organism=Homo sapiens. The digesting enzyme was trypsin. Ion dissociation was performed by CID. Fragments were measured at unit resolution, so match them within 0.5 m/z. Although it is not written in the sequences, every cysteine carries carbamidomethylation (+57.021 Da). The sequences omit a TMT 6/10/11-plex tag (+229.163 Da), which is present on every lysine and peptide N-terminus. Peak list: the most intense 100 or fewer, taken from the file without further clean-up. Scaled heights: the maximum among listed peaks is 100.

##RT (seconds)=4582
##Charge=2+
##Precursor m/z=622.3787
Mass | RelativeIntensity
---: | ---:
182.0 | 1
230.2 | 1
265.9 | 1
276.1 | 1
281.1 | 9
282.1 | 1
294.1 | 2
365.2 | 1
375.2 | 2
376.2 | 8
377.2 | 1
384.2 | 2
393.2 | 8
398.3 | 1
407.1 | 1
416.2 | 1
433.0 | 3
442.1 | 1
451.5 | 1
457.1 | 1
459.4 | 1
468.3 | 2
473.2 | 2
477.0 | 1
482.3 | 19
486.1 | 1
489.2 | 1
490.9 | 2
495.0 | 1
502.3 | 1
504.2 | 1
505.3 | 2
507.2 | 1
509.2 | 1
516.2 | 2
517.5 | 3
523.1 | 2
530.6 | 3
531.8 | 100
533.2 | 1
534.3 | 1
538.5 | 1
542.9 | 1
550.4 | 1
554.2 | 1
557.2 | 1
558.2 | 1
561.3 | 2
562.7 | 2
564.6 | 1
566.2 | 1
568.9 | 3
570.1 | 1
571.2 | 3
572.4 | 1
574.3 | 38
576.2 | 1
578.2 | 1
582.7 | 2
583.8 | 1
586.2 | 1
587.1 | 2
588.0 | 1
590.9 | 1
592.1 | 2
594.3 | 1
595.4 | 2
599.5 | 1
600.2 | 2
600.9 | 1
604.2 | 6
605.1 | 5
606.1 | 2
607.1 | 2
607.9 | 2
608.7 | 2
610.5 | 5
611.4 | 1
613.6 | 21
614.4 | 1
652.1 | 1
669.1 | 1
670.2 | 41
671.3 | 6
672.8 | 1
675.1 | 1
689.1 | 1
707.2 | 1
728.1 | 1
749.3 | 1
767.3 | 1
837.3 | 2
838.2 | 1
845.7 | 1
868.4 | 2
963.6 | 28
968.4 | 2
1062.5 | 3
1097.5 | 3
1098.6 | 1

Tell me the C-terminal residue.
Y, tyrosine.

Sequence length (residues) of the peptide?
9 residues.

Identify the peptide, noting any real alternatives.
{"VLEVPPVVY": 0.99}

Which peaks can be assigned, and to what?
  670.2 b4
  574.3 y5
  963.6 b7
  613.6 parent-H2O++
  281.1 y2
  671.3 b4 iso1
  1062.5 b8
  571.2 b3
  572.4 b3 iso1